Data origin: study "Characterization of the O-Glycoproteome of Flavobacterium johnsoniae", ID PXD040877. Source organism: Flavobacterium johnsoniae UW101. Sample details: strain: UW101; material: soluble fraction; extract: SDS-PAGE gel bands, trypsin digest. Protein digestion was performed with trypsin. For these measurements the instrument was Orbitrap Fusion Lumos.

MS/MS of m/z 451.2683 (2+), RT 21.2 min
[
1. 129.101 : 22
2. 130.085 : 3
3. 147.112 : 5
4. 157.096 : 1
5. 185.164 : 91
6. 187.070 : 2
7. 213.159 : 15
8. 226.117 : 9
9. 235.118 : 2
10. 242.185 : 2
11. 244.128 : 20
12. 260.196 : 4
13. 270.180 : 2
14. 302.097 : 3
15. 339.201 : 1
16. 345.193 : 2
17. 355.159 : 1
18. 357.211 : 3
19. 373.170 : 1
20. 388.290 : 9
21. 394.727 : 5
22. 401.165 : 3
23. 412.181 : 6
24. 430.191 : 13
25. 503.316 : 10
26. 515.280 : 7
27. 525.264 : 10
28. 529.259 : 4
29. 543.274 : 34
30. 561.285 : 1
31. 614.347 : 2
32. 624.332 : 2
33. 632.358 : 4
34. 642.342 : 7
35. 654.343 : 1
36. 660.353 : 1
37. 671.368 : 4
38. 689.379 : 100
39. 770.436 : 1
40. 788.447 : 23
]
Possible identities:
1. LVGEDKIK: 99%
Modified residues: none
Calculated monoisotopic mass: 900.5280 Da
Error: -6.6 ppm
Bond coverage: 7 of 7
Residues whose order the peaks leave open: none
Ions assigned: 147.112: y1 | 260.196: y2 | 388.290: y3 | 503.316: y4 | 632.358: y5 | 689.379: y6 | 345.193: y6²⁺ | 788.447: y7 | 394.727: y7²⁺ | 213.159: b2 | 270.180: b3 | 642.342: b6 | 129.101: y1-H2O | 130.085: y1-NH3 | 614.347: y5-H2O | 671.368: y6-H2O | 770.436: y7-H2O | 624.332: b6-H2O | 185.164: a2 | 242.185: a3 | 157.096: internal VG | 187.070: internal GE | 244.128: internal DK | 302.097: internal GED | 355.159: internal EDK-H2O | 357.211: internal DKI | 373.170: internal EDK | 401.165: internal VGED | 430.191: internal GEDK